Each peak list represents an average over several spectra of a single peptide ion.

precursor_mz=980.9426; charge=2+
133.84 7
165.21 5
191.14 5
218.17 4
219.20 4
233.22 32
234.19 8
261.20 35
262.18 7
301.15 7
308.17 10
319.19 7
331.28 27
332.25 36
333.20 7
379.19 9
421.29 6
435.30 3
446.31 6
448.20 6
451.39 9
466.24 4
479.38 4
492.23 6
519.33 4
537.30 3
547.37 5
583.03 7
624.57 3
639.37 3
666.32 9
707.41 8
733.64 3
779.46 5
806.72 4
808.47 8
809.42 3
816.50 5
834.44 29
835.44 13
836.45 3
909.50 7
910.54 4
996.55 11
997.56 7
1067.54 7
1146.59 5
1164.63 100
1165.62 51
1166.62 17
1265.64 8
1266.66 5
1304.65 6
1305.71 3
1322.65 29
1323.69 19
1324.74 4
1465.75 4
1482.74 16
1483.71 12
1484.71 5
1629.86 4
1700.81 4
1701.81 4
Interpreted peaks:
y2	234.19
y3	331.28
y4	446.31
y5	547.37
y6	707.41
y7	808.47
y8	909.50
y9	996.55
y10	1067.54
y11	1164.63
y11++	583.03
y12	1265.64
y13	1322.65
y14	1482.74
y15	1629.86
y16	1700.81
b2	261.20
b3	332.25
b4	479.38
b5	639.37
y11-H2O	1146.59
y13-H2O	1304.65
y14-NH3	1465.75
b7-H2O	779.46
a2	233.22
a4	451.39
y7 isotope	809.42
y8 isotope	910.54
y9 isotope	997.56
y11 isotope	1165.62
y12 isotope	1266.66
y13 isotope	1323.69
y14 isotope	1483.71
y16 isotope	1701.81
Top candidate: FIAFC(cam)GTPASTTC(cam)TDPSK 99%
Modifications: carbamidomethylation on C5 and carbamidomethylation on C13
Formula: C84H129N21O29S2
Theoretical neutral mass: 1959.8706 Da
Explained intensity: 71%
Bond coverage: 15 of 17

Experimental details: This one is from Zea mays. Spectra were acquired by HCD fragmentation. Fragments were measured at unit resolution, so match them within 0.5 m/z.